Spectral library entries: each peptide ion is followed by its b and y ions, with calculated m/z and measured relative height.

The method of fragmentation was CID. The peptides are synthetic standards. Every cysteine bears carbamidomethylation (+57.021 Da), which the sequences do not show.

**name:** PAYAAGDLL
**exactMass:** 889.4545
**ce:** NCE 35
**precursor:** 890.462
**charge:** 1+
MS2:
{332.160, 60} (b3), {403.198, 100} (b4), {474.235, 170} (b5),
{488.271, 50} (y5), {531.256, 140} (b6), {559.309, 100} (y6),
{646.283, 790} (b7), {722.372, 130} (y7), {759.367, 1000} (b8)
$$$$

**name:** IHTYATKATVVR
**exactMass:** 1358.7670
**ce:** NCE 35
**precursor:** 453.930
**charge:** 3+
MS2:
{175.119, 23} (y1), {251.150, 386} (b2), {273.174, 23} (y5^2),
{274.187, 23} (y2), {337.221, 45} (y6^2), {352.198, 45} (b3),
{373.256, 91} (y3), {387.745, 23} (y7^2), {423.264, 45} (y8^2),
{443.743, 68} (b8^2), {474.303, 205} (y4), {504.795, 136} (y9^2),
{545.341, 273} (y5), {555.319, 1000} (y10^2), {586.298, 23} (b5),
{623.849, 159} (y11^2), {687.346, 68} (b6), {815.441, 23} (b7)
$$$$

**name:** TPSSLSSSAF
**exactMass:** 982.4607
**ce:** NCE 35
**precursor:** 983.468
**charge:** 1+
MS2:
{373.172, 34} (b4), {411.187, 34} (y4), {486.256, 288} (b5),
{498.219, 68} (y5), {573.288, 220} (b6), {611.304, 153} (y6),
{660.320, 119} (b7), {698.336, 153} (y7), {747.352, 254} (b8),
{785.368, 203} (y8), {818.389, 1000} (b9), {882.420, 153} (y9)
$$$$

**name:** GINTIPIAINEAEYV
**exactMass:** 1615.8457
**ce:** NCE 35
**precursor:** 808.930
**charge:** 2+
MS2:
{281.150, 20} (y2), {386.203, 30} (b4), {410.192, 20} (y3),
{481.229, 200} (y4), {499.287, 280} (b5), {596.340, 10} (b6),
{709.424, 110} (b7), {724.315, 140} (y6), {780.461, 130} (b8),
{837.399, 40} (y7), {893.545, 120} (b9), {908.436, 110} (y8),
{1118.573, 1000} (y10), {1336.711, 40} (b13)
$$$$

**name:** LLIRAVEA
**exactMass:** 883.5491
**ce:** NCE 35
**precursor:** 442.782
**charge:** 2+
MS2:
{219.098, 160} (y2), {227.175, 300} (b2), {318.166, 30} (y3),
{329.698, 20} (y6^2), {333.737, 70} (b6^2), {340.259, 30} (b3),
{386.240, 190} (y7^2), {389.203, 50} (y4), {398.258, 1000} (b7^2),
{496.361, 40} (b4), {545.304, 90} (y5), {567.398, 50} (b5),
{658.388, 670} (y6), {666.466, 650} (b6), {771.472, 50} (y7),
{795.509, 200} (b7)
$$$$

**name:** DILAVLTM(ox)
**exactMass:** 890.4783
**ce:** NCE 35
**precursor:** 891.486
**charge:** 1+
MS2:
{267.101, 20} (y2), {342.202, 100} (b3), {380.185, 180} (y3),
{413.239, 250} (b4), {479.253, 170} (y4), {512.308, 750} (b5),
{550.291, 70} (y5), {625.392, 1000} (b6), {663.375, 130} (y6),
{726.440, 1000} (b7)
$$$$

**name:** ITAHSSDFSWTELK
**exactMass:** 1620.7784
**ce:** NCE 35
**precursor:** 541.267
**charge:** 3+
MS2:
{215.139, 70} (b2), {255.637, 30} (b5^2), {260.197, 220} (y2),
{299.153, 20} (b6^2), {338.687, 290} (y5^2), {356.667, 170} (b7^2),
{382.203, 430} (y6^2), {389.239, 170} (y3), {423.235, 10} (b4),
{430.201, 260} (b8^2), {455.737, 330} (y7^2), {473.717, 350} (b9^2),
{490.287, 840} (y4), {510.267, 20} (b5), {513.251, 190} (y8^2),
{556.767, 20} (y9^2), {566.757, 210} (b10^2), {597.299, 60} (b6),
{600.283, 20} (y10^2), {617.280, 110} (b11^2), {676.366, 1000} (y5),
{681.802, 150} (b12^2), {704.331, 530} (y12^2), {712.326, 270} (b7),
{738.344, 150} (b13^2), {754.854, 590} (y13^2), {763.398, 700} (y6),
{859.394, 490} (b8), {910.467, 170} (y7), {946.427, 160} (b9),
{1132.506, 30} (b10)
$$$$

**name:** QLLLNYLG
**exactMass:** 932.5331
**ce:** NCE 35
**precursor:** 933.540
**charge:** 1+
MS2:
{355.234, 35} (b3), {466.230, 35} (y4), {468.318, 53} (b4),
{579.314, 70} (y5), {582.361, 88} (b5), {692.398, 105} (y6),
{745.424, 579} (b6), {858.508, 1000} (b7)
$$$$

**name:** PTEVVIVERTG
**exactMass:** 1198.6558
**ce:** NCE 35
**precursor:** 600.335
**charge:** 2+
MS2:
{199.108, 70} (b2), {281.153, 20} (y5^2), {328.150, 190} (b3),
{333.188, 130} (y3), {387.229, 10} (y7^2), {427.219, 410} (b4),
{436.764, 20} (y8^2), {462.231, 300} (y4), {501.285, 20} (y9^2),
{512.295, 460} (b9^2), {526.287, 490} (b5), {551.809, 30} (y10^2),
{561.299, 600} (y5), {562.819, 350} (b10^2), {639.371, 270} (b6),
{674.383, 1000} (y6), {738.440, 130} (b7), {773.452, 840} (y7),
{867.482, 90} (b8), {872.520, 240} (y8), {1001.563, 290} (y9),
{1023.583, 70} (b9), {1102.610, 70} (y10)
$$$$

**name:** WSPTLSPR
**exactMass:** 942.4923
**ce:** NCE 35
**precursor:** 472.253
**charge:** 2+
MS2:
{175.119, 20} (y1), {272.172, 60} (y2), {274.119, 300} (b2),
{335.698, 1000} (y6^2), {359.204, 140} (y3), {379.214, 20} (y7^2),
{573.336, 50} (y5), {585.303, 40} (b5), {670.388, 830} (y6),
{672.335, 20} (b6), {757.420, 30} (y7)
$$$$